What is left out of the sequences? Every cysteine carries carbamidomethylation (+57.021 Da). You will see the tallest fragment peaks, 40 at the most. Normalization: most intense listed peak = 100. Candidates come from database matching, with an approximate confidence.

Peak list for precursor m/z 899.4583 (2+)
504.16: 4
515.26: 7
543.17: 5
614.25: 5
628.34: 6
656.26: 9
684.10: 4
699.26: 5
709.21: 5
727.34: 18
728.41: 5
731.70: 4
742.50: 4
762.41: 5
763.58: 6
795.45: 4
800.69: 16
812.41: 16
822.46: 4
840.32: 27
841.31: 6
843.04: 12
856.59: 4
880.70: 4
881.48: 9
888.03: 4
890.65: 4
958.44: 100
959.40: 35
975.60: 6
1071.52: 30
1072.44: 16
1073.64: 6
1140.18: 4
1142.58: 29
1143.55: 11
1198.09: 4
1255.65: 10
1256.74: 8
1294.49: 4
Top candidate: LPDGCLALPLEDVETR
Certainty: high
Theoretical neutral mass: 1796.8979 Da
Precursor error: +2.3 ppm
Measured neutral mass: 1796.902 Da
Order not shown by the fragments: P2-C5, P9-D12, V13-R16
Fragment assignments: 504.16 y4; 958.44 y8; 1071.52 y9; 1142.58 y10; 1255.65 y11; 843.04 y15^2; 543.17 b5; 656.26 b6; 727.34 b7; 840.32 b8; 1294.49 b12; 709.21 b7-H2O; 822.46 b8-H2O; 515.26 a5; 699.26 a7; 812.41 a8; 728.41 b7 iso1; 841.31 b8 iso1; 959.40 y8 iso1; 1072.44 y9 iso1; 1143.55 y10 iso1; 1256.74 y11 iso1

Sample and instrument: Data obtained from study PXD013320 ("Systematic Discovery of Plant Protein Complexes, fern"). This one is from Ceratopteris richardii. Enzyme: trypsin. The peptides were measured on Orbitrap Fusion. Low-resolution MS/MS; allow 0.5 m/z on fragment masses.